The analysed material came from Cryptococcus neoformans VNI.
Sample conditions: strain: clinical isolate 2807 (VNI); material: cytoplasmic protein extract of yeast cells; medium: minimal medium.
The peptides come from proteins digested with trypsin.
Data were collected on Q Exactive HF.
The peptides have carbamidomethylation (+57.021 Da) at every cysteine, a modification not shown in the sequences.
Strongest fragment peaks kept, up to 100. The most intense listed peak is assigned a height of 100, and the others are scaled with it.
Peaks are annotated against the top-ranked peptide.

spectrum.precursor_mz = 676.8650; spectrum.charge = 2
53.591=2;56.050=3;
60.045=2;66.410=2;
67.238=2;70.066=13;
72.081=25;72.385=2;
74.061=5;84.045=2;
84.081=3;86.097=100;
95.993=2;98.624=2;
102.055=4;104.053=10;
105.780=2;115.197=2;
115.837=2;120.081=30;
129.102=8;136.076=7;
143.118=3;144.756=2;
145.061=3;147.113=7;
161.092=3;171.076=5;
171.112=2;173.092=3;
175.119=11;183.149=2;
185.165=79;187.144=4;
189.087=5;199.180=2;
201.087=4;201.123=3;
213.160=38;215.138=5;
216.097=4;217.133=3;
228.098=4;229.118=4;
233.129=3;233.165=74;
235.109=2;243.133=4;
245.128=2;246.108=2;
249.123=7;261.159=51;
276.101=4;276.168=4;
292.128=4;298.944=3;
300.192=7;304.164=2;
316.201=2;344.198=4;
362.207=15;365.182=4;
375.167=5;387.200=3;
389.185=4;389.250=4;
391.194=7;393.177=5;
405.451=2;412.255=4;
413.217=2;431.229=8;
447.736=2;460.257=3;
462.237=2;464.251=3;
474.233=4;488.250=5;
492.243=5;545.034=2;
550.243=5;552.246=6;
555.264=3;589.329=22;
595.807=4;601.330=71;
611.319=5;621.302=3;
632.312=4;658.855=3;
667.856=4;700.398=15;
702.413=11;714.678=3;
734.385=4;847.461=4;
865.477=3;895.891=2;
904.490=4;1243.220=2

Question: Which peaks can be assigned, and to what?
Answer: 175.119 is y(1) +R, 304.164 is y(2) +E, 391.194 is y(3) +S, 601.330 is y(5) +PI, 700.398 is y(6) +V, 847.461 is y(7) +F, 904.490 is y(8) +G, 261.159 is b(2) +LF, 362.207 is b(3) +T, 611.319 is y(11)-H2O++, 344.198 is b(3)-H2O, 431.229 is b(4)-H2O, 488.250 is b(5)-H2O, 734.385 is b(7)-H2O, 233.165 is a(2), 667.856 is prec-H2O++, 145.061 is SG internal, 161.092 is TS-CO internal, 171.076 is TS-H2O internal, 189.087 is TS internal, 201.123 is IS internal, 228.098 is TSG-H2O internal, 246.108 is TSG internal, 249.123 is FT internal, 292.128 is SGF internal, 393.177 is FTSG internal, 60.045 is S immonium, 70.066 is P immonium, 72.081 is V immonium, 74.061 is T immonium, 84.045 is E-H2O immonium, 86.097 is L/I immonium, 102.055 is E immonium, 120.081 is F immonium

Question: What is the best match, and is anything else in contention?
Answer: LFTSGFVPISER, probability 99%

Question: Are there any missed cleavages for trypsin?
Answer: Zero.